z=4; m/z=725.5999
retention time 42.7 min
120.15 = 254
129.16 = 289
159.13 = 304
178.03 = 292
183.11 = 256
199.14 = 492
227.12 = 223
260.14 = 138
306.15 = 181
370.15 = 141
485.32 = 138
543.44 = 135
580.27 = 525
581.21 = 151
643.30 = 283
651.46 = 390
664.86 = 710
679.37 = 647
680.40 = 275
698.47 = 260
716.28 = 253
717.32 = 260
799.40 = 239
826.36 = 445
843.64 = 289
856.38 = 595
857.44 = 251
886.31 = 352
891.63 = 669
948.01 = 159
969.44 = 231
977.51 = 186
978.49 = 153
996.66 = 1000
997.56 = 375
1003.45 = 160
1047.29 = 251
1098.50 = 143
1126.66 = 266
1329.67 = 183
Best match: ILQQESKEEEDIETEEIESSQHLR [strong]
Theoretical neutral mass: 2898.3731 Da; Mass error: -0.9 ppm; Share of listed intensity explained: 29%; Backbone bonds with an ion: 8 of 23; Observed mass: 2898.370 Da; Residues the ladder does not order: Q3-E9, I12-E13, T14-E15, E18-R24
Fragment annotation:
856.38  y7
969.44  y8
485.32  y8++
1098.50  y9
664.86  y11++
843.64  y14++
227.12  b2
543.44  b9++
1329.67  b11
199.14  a2
799.40  a7
857.44  y7 13C

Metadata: The sample material stems from Xenopus laevis. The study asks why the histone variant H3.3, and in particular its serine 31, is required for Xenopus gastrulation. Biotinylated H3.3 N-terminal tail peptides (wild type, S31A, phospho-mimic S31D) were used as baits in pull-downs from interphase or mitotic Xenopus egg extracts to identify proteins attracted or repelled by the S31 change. Experimental condition: material: egg extract; extract: biotinylated H3.3 N-terminal tail peptide pull-down, streptavidin beads. The peptides come from proteins digested with trypsin. Mass spectrometer: Orbitrap Fusion. Fragmentation method: HCD. Expect fragment mass errors of up to 0.5 m/z.